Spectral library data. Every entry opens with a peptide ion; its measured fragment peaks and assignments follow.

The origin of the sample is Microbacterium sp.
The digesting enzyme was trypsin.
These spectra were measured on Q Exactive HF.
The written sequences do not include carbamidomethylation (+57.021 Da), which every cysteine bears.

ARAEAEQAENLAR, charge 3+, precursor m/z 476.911
101.071	38	imm. Q
102.056	73	imm. E
112.431	10	?
129.066	20	?
129.103	20	?
130.086	33	?
155.081	10	?
173.092	13	AE-28 internal
175.119	53	y1
201.086	37	AE internal
216.098	19	?
240.097	33	?
246.155	38	y2
359.239	18	y3
370.122	11	?
428.221	57	b4
471.266	16	a5
473.281	77	y4
499.262	93	b5
600.312	14	a6
602.325	74	y5
628.305	100	b6
673.367	76	y6
756.368	16	b7
784.393	16	y7-17
Confidence: 0.99